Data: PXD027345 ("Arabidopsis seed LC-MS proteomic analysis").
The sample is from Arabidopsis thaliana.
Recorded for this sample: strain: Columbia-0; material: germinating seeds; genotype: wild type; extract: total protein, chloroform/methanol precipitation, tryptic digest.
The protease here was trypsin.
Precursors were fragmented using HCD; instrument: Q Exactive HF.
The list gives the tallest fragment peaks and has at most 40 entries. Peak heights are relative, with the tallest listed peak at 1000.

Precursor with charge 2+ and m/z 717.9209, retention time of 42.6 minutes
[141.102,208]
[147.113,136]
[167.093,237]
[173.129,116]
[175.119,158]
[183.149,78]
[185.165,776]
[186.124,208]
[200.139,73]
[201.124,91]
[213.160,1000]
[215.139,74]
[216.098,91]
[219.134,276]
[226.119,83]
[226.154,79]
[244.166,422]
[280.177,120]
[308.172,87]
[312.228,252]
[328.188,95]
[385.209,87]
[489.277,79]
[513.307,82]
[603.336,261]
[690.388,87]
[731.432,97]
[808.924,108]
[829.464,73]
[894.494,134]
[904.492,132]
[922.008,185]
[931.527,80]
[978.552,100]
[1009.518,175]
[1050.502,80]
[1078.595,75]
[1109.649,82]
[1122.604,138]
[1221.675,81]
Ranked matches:
- VLVIDYKPTSVSL at M+1	90%
Modified residues: none
Molecular formula: C67H112N14O20
Theoretical neutral mass: 1432.8177 Da
Intensity explained: 52%
Fragment matches:
185.165,a2+
201.124,y2-H2O+
213.160,b2+
219.134,y2+
226.154,int(KP)
312.228,b3+
328.188,int(VID)
385.209,int(PTSV)
603.336,y6+
731.432,y7+
894.494,y8+
1009.518,y9+
1122.604,y10+
1221.675,y11+